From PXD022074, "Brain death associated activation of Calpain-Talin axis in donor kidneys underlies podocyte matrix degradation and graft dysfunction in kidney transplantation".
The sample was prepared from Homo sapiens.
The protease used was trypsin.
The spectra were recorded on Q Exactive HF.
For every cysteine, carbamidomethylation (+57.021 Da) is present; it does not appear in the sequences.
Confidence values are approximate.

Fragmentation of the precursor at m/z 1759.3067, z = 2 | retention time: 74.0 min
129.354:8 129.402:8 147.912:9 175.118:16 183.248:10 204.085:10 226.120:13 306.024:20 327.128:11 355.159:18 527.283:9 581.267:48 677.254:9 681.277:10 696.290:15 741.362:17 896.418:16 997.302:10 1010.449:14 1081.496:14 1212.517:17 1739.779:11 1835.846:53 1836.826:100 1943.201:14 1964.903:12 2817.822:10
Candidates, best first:
  VCNPDNPQECLLLEPGLNEIMANSLDYNER: probable, 90%
Modified residues: only the fixed ones
Chemical formula: C147H233N41O53S3
Error: +0.8 ppm
Backbone bonds with an ion: 10 of 29
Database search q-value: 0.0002
Organism: Homo sapiens
Order taken from the database: V1-L13, P15-G16, L17-I20, S24-L25, Y27-E29
Ions assigned:
1836.826 → b16
1835.846 → y16
581.267 → y4
355.159 → internal PQE
1212.517 → y10
741.362 → internal PQECLL
175.118 → y1
896.418 → y7
696.290 → y5
1010.449 → y8
1081.496 → y9
226.120 → internal PQ
1964.903 → y17
327.128 → internal NPD
681.277 → internal PDNPQE